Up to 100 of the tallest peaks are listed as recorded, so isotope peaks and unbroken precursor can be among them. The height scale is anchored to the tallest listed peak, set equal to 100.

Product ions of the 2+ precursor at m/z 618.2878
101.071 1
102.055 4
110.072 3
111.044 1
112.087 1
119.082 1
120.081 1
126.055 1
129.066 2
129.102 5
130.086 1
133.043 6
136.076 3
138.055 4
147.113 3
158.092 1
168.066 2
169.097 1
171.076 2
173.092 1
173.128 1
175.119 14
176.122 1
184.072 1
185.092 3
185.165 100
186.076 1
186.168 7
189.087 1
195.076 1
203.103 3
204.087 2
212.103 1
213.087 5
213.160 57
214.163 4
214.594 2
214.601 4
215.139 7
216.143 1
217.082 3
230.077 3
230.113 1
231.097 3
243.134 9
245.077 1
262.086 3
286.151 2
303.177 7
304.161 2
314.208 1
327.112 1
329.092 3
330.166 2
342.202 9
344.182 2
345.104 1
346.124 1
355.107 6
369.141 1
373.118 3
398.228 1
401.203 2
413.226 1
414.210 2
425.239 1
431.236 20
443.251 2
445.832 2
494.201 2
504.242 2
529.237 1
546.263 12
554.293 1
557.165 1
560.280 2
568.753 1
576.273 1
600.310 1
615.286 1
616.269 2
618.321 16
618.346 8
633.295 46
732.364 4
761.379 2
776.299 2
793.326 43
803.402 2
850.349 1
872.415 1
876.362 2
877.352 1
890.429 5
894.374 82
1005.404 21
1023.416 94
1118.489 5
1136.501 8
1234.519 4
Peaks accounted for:
- y1 +R, 175.119
- y2 +Q, 303.177
- y3 +Q, 431.236
- y4 +D, 546.263
- y5 +S, 633.295
- y6 +C[Carbamidomethyl], 793.326
- y7 +T, 894.374
- y8 +E, 1023.416
- y9 +L, 1136.501
- y9^2+, 568.753
- b2 +VL, 213.160
- b3 +E, 342.202
- b4 +T, 443.251
- y1-NH3, 158.092
- y2-NH3, 286.151
- y3-H2O, 413.226
- y3-NH3, 414.210
- y4-NH3, 529.237
- y5-H2O, 615.286
- y5-NH3, 616.269
- y6-NH3, 776.299
- y7-H2O, 876.362
- y7-NH3, 877.352
- y8-H2O, 1005.404
- y9-H2O, 1118.489
- b4-H2O, 425.239
- a2, 185.165
- a3, 314.208
- internal-ET-CO, 203.103
- internal-ET-H2O, 213.087
- internal-LE-CO, 215.139
- internal-ET, 231.097
- internal-LE, 243.134
- internal-TC[Carbamidomethyl], 262.086
- internal-LET, 344.182
- immonium Q, 101.071
- immonium E, 102.055
- immonium R-NH3, 112.087
- immonium C(cam), 133.043
- y1 13C, 176.122
- a2 13C, 186.168
- b2 13C, 214.163
- internal-LE-CO 13C, 216.143
Proposed sequence: VLETC[Carbamidomethyl]SDQQR (confidence 99%)
Monoisotopic mass: 1234.5612 Da | Precursor mass error: -0.1 ppm | Matched intensity: 81% | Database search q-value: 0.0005 | Neutral mass: 1234.561 Da | Order taken from the database: none

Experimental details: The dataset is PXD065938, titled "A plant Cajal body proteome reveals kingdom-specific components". Biological source: Nicotiana benthamiana. Sample conditions: material: leaf; extract: streptavidin-enriched biotinylated proteins; treatment: biotin labelling; method: Q Exactive HF, top7; pooled peak list. Proteins were subjected to digestion with trypsin. Processing: isotope clusters collapsed and converted to charge 1; other peaks left as measured.